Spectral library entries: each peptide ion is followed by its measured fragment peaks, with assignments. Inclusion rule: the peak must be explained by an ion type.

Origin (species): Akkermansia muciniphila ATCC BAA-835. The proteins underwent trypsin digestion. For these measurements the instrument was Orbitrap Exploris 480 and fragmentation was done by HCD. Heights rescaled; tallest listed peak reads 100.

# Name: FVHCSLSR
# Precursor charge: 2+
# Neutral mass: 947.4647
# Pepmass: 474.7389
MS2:
110.071 <37> imm(H); 112.087 <5> imm(R-17); 120.081 <24> imm(F); 158.092 <12> y_1-17; 175.119 <63> y_1; 201.124 <4> SL internal; 219.149 <23> a_2; 241.075 <7> HC internal; 245.124 <59> y_2-17; 262.150 <8> y_2;
342.667 <6> y_6-18^2; 351.670 <100> y_6^2; 358.208 <15> y_3-17; 375.237 <5> y_3; 384.203 <11> b_3; 401.204 <12> y_7^2; 462.267 <16> y_4; 565.275 <56> y_5; 702.333 <51> y_6
Probability correct: 99%

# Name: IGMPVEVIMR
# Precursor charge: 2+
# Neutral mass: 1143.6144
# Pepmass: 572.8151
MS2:
104.053 <48> imm(M); 143.118 <3> a_2; 169.134 <18> PV-28 internal; 171.113 <14> b_2; 175.118 <6> y_1; 197.128 <11> PV internal; 201.123 <2> VE-28 internal; 229.119 <3> VE internal; 302.154 <2> b_3; 306.159 <3> y_2;
326.171 <7> PVE internal; 413.232 <2> y_7-18^2; 419.242 <6> y_3; 422.241 <55> y_7^2; 425.238 <5> PVEV internal; 487.762 <7> y_8^2; 518.311 <12> y_4; 538.320 <2> PVEVI internal; 647.354 <41> y_5; 746.422 <23> y_6;
826.451 <2> y_7-17; 843.475 <100> y_7; 974.521 <4> y_8; 1031.537 <23> y_9
Probability correct: 99%

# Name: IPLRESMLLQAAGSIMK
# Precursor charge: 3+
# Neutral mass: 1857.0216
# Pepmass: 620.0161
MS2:
101.071 <24> imm(Q); 129.102 <21> y_1-18; 147.113 <14> y_1; 278.152 <19> y_2; 394.210 <17> y_8-18^2; 414.227 <23> b_7^2; 470.768 <16> b_8^2; 535.291 <30> y_5; 606.328 <47> y_6; 677.365 <79> y_7;
714.365 <14> PLRESM internal; 788.397 <39> y_8-17; 799.447 <10> a_7; 805.424 <44> y_8; 827.441 <92> b_7; 872.976 <30> y_16^2; 912.535 <21> a_8; 918.507 <15> y_9; 940.527 <100> b_8; 1025.613 <11> a_9;
1053.615 <39> b_9
Probability correct: 95%

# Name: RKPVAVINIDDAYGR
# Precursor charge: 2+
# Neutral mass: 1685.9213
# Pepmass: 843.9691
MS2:
112.087 <5> imm(R-17); 136.076 <4> imm(Y); 157.109 <15> y_1-18; 175.119 <15> y_1; 268.176 <9> b_2-17; 285.203 <13> b_2; 378.177 <5> y_3-17; 466.241 <70> y_4; 581.268 <52> y_5; 611.354 <6> b_11^2;
646.873 <4> b_12^2; 651.429 <4> b_6; 701.869 <5> y_13^2; 834.971 <19> parent-18^2; 835.457 <100> parent-17^2; 923.430 <5> y_8; 1036.507 <5> y_9; 1089.651 <4> b_10-17; 1106.670 <43> b_10; 1135.565 <4> y_10;
1206.615 <6> y_11; 1221.697 <58> b_11; 1402.730 <28> y_13; 1512.820 <7> b_14; 1530.828 <17> y_14
Probability correct: 99%